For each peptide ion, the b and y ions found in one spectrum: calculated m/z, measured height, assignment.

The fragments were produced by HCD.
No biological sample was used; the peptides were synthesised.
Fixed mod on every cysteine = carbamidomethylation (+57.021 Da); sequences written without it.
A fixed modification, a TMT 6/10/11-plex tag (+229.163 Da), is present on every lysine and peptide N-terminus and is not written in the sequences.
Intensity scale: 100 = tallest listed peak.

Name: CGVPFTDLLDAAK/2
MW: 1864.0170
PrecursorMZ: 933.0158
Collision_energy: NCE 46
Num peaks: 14
376.276 30 y1
390.201 65 b1
447.222 100 b2
447.313 12 y2
546.291 49 b3
633.377 8 y4
643.344 2 b4
746.461 4 y5
790.412 3 b5
859.545 3 y6
974.572 1 y7
1006.487 7 b7
1119.571 1 b8
1319.741 1 y10

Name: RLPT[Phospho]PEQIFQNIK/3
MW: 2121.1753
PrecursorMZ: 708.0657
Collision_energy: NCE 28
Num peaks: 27
366.234 4 y4^2
376.276 59 y1
386.271 8 b1
389.215 62 b4^2
439.768 7 y5^2
489.360 26 y2
499.355 17 b2
502.262 49 b6^2
560.340 6 y7^2
566.292 65 b7^2
603.403 51 y3
622.834 48 b8^2
673.388 100 y9^2
696.368 40 b9^2
731.461 39 y4
760.397 24 b10^2
777.422 14 b4
812.421 8 y11^2
817.419 14 b11^2
868.963 4 y12^2
873.961 7 b12^2
874.475 7 b5
878.530 55 y5
991.614 18 y6
1119.672 18 y7
1131.576 4 b7
1345.768 45 y9

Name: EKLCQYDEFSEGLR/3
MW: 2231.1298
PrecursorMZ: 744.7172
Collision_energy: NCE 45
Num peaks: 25
175.119 100 y1
288.203 7 y2
345.224 67 y3
358.739 25 b2^2
359.213 44 b1
415.281 19 b3^2
474.267 10 y4
495.296 32 b4^2
559.326 42 b5^2
640.857 6 b6^2
698.371 83 b7^2
708.367 38 y6
716.471 13 b2
762.892 25 b8^2
829.555 5 b3
837.410 67 y7
937.469 1 y13^2
952.437 22 y8
989.585 3 b4
1115.500 13 y9
1117.644 4 b5
1243.559 7 y10
1395.734 3 b7
1403.590 9 y11
1516.674 6 y12

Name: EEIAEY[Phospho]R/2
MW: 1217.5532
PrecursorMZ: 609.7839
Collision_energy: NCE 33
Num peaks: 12
175.119 34 y1
359.213 22 b1
418.149 100 y2
488.255 29 b2
547.191 4 y3
601.339 13 b3
618.228 14 y4
672.377 25 b4
731.312 12 y5
801.419 55 b5
860.355 8 y6
1044.449 11 b6

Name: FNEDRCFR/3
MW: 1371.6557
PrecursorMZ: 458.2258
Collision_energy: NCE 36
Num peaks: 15
175.119 69 y1
241.613 3 y3^2
319.663 100 y4^2
322.187 30 y2
377.177 94 y5^2
377.239 50 b1
441.698 4 y6^2
446.230 20 b5^2
482.218 59 y3
491.282 70 b2
498.719 19 y7^2
526.245 11 b6^2
620.324 42 b3
638.319 4 y4
735.351 33 b4

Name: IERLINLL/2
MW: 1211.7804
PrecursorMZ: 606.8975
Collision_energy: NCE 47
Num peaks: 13
132.102 22 y1
245.186 22 y2
343.254 100 b1
371.245 28 b4^2
427.787 25 b5^2
472.297 97 b2
484.808 41 b6^2
541.350 16 b7^2
628.398 25 b3
741.482 25 b4
854.566 6 b5
870.541 19 y7
968.609 12 b6

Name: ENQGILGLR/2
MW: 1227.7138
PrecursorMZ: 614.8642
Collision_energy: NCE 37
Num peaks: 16
175.119 100 y1
288.203 5 y2
345.224 11 y3
359.213 35 b1
458.309 12 y4
473.256 21 b2
571.393 8 y5
601.314 20 b3
628.414 19 y6
658.336 84 b4
756.473 11 y7
771.420 73 b5
870.516 46 y8
884.504 34 b6
941.525 55 b7
1054.609 28 b8

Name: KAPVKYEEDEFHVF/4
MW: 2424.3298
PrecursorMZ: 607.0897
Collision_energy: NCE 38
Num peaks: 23
166.086 5 y1
265.155 5 y2
294.218 5 b1^2
329.736 6 b2^2
378.263 1 b3^2
402.214 3 y3
404.620 5 b5^3
427.797 2 b4^2
458.974 4 b6^3
501.988 10 b7^3
545.002 8 b8^3
583.345 88 b9^3
587.428 4 b1
606.426 3 b5^2
626.359 100 b10^3
658.465 3 b2
675.382 24 b11^3
687.957 1 b6^2
752.479 2 b7^2
817.000 2 b8^2
874.513 16 b9^2
939.035 22 b10^2
1012.569 3 b11^2

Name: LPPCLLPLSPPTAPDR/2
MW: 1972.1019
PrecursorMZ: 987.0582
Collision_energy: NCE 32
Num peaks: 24
175.119 6 y1
343.254 55 b1
387.199 3 y3
440.307 4 b2
458.236 1 y4
582.325 2 y11^2
697.390 1 b4
753.389 9 y7
767.408 3 y14^2
810.474 3 b5
815.935 100 y15^2
840.421 3 y8
923.559 8 b6
953.505 1 y9
1050.558 28 y10
1133.695 2 b8
1163.642 6 y11
1220.727 4 b9
1276.726 2 y12
1436.757 2 y13
1533.809 6 y14
1586.918 1 b13
1630.862 41 y15
1798.997 1 b15

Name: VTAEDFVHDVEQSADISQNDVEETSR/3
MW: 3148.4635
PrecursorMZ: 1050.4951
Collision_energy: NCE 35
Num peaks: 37
175.119 9 y1
262.151 5 y2
329.239 15 b1
363.199 11 y3
430.286 7 b2
475.215 1 y8^2
492.241 12 y4
501.323 7 b3
564.798 22 b8^2
621.284 9 y5
622.311 100 b9^2
630.366 13 b4
671.846 19 b10^2
720.352 28 y6
736.367 22 b11^2
745.393 82 b5
800.396 11 b12^2
835.379 11 y7
843.912 5 b13^2
879.431 2 b14^2
892.461 70 b6
936.944 14 b15^2
949.422 11 y8
991.530 76 b7
1077.481 7 y9
1079.978 1 y19^2
1128.589 5 b8
1164.513 31 y10
1243.616 8 b9
1277.597 26 y11
1342.684 4 b10
1392.624 13 y12
1463.661 11 y13
1550.693 17 y14
1678.751 8 y15
1807.794 7 y16
1906.862 4 y17

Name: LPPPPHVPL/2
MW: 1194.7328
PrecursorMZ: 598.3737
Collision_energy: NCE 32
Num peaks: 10
229.155 27 y2
328.223 3 y3
343.254 10 b1
434.766 100 b6^2
440.307 7 b2
484.300 18 b7^2
537.360 1 b3
853.493 2 y8
868.524 3 b6
967.593 3 b7

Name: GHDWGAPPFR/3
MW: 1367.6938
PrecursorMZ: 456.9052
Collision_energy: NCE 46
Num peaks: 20
175.119 74 y1
210.124 4 y3^2
212.629 64 b2^2
258.650 4 y4^2
270.142 20 b3^2
287.192 70 b1
322.187 12 y2
363.182 4 b4^2
391.693 21 b5^2
419.240 62 y3
424.251 58 b2
427.211 1 b6^2
516.293 52 y4
539.278 100 b3
587.330 8 y5
644.352 28 y6
725.357 4 b4
782.378 7 b5
830.431 2 y7
853.415 1 b6

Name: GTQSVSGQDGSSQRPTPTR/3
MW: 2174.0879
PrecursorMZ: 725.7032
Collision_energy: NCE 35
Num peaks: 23
175.119 24 y1
287.192 4 b1
373.219 7 y3
388.239 4 b2
516.298 11 b3
543.786 100 y10^2
571.320 26 y5
601.300 7 y11^2
603.330 20 b4
702.398 20 b5
737.356 7 y14^2
786.890 2 y15^2
789.430 11 b6
802.895 9 b14^2
830.406 4 y16^2
846.452 7 b7
894.435 2 y17^2
901.945 4 b16^2
944.959 2 y18^2
974.510 9 b8
1000.995 15 b18^2
1086.565 4 y10
1089.537 43 b9

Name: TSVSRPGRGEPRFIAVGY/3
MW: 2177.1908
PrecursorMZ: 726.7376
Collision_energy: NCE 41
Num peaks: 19
182.081 47 y1
239.103 52 y2
331.218 23 b1
338.171 7 y3
380.729 28 b5^2
418.250 32 b2
457.766 7 b7^2
517.318 34 b3
535.817 8 b8^2
564.328 8 b9^2
604.350 17 b4
628.849 26 b10^2
661.354 12 y12^2
677.375 11 b11^2
709.881 18 y13^2
760.451 11 b5
922.515 100 y8
924.497 9 y17^2
1108.579 12 y10